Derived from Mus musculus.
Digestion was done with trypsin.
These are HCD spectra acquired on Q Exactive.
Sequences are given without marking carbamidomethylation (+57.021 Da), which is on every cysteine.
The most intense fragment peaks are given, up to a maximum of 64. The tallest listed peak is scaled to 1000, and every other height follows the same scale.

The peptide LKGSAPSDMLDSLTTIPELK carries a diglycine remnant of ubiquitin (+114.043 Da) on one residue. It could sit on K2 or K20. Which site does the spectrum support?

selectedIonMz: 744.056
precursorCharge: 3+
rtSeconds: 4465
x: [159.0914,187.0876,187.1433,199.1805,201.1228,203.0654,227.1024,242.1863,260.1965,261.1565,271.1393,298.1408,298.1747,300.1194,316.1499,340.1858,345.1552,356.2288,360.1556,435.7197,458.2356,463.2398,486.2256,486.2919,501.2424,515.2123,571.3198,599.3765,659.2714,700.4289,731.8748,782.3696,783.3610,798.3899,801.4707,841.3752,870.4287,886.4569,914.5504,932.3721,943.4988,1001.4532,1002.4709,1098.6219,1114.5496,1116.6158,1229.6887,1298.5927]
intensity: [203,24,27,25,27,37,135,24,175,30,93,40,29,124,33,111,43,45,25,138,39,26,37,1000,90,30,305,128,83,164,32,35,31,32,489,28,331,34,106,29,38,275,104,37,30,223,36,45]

K2, not K20, is consistent with y4 at 486.2919, y7 at 801.4707 and b8 at 870.4287. The site is K2, that is, LK(+114.04)GSAPSDMLDSLTTIPELK.

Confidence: 0.99
What each peak is: 201.1228 is SL internal, 203.0654 is SD internal, 227.1024 is PE internal, 242.1863 is y2-H2O, 260.1965 is y2, 298.1408 is LDS-H2O internal, 300.1194 is PSD internal, 316.1499 is LDS internal, 340.1858 is IPE internal, 356.2288 is b2, 360.1556 is DML internal, 435.7197 is b8++, 458.2356 is K(+114.04)GSA internal, 486.2919 is y4, 501.2424 is b9++, 571.3198 is b5, 599.3765 is y5, 659.2714 is PSDMLD internal, 700.4289 is y6, 801.4707 is y7, 870.4287 is b8, 914.5504 is y8, 1114.5496 is b10, 1116.6158 is y10, 1229.6887 is y11, 1298.5927 is b12-H2O